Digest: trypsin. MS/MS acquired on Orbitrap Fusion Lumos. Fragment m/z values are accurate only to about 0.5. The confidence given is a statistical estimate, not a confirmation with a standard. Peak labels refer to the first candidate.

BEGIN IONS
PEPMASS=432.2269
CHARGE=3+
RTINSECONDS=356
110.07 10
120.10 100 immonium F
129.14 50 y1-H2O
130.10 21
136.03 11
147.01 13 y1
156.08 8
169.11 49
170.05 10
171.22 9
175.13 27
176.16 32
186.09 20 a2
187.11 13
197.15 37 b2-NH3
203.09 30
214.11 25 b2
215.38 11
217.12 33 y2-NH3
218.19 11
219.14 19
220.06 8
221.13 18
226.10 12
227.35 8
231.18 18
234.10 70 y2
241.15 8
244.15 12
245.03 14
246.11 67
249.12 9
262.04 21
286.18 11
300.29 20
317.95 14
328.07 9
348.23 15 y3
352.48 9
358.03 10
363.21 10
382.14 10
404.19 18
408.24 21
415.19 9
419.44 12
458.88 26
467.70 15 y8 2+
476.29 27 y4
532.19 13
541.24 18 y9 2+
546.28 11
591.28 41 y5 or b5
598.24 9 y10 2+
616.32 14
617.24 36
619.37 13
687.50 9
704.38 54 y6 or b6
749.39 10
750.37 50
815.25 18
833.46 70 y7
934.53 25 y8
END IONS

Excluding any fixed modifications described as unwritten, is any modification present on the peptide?
No, none.

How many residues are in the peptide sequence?
Peptide length = 11 residues.

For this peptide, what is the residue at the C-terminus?
It is lysine (K).

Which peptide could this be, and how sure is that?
{"VNFTEIDKNSK": "99%"}

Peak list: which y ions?
y1, y2, y3, y4, y7, y8, y9 and y10.

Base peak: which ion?
You are looking at immonium F at m/z 120.10, which corresponds to the immonium ion of phenylalanine.